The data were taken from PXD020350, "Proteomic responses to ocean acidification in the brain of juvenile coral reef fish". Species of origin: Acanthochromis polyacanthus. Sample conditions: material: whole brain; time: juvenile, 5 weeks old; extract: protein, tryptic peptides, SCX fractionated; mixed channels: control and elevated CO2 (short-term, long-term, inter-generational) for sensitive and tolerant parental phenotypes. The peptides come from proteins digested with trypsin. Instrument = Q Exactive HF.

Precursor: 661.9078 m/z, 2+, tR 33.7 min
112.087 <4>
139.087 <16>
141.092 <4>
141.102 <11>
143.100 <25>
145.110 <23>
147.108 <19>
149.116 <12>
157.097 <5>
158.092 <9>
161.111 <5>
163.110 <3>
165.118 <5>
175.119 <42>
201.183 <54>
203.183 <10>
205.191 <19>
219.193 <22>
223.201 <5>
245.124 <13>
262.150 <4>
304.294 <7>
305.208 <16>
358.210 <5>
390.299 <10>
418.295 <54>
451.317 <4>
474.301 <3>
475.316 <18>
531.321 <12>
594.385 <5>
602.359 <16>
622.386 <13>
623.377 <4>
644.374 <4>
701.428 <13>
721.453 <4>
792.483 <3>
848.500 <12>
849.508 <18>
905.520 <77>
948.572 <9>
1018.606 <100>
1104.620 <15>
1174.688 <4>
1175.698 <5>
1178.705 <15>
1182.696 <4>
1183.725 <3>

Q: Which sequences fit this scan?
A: (itraq8)-LGFVAGVISR
Conf.: 0.99

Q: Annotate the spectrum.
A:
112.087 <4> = imm. R-NH3
139.087 <16> = ?
141.092 <4> = ?
141.102 <11> = ?
143.100 <25> = ?
145.110 <23> = ?
147.108 <19> = ?
149.116 <12> = ?
157.097 <5> = int. GV
158.092 <9> = y1-NH3
161.111 <5> = ?
163.110 <3> = ?
165.118 <5> = ?
175.119 <42> = y1
201.183 <54> = ?
203.183 <10> = ?
205.191 <19> = ?
219.193 <22> = ?
223.201 <5> = ?
245.124 <13> = y2-NH3
262.150 <4> = y2
304.294 <7> = ?
305.208 <16> = ?
358.210 <5> = y3-NH3
390.299 <10> = a1
418.295 <54> = b1
451.317 <4> = ?
474.301 <3> = y4
475.316 <18> = b2
531.321 <12> = y5
594.385 <5> = a3
602.359 <16> = y6
622.386 <13> = b3
623.377 <4> = ?
644.374 <4> = ?
701.428 <13> = y7
721.453 <4> = b4
792.483 <3> = b5
848.500 <12> = y8
849.508 <18> = b6
905.520 <77> = y9
948.572 <9> = b7
1018.606 <100> = ?
1104.620 <15> = ?
1174.688 <4> = ?
1175.698 <5> = ?
1178.705 <15> = ?
1182.696 <4> = ?
1183.725 <3> = ?

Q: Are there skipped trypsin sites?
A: Missed cleavages: none.

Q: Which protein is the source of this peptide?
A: V-type proton ATPase subunit a (A0A3Q1FTF3), residues 158 to 167.

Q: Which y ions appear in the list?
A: y1, y2, y4, y5, y6, y7, y8 and y9.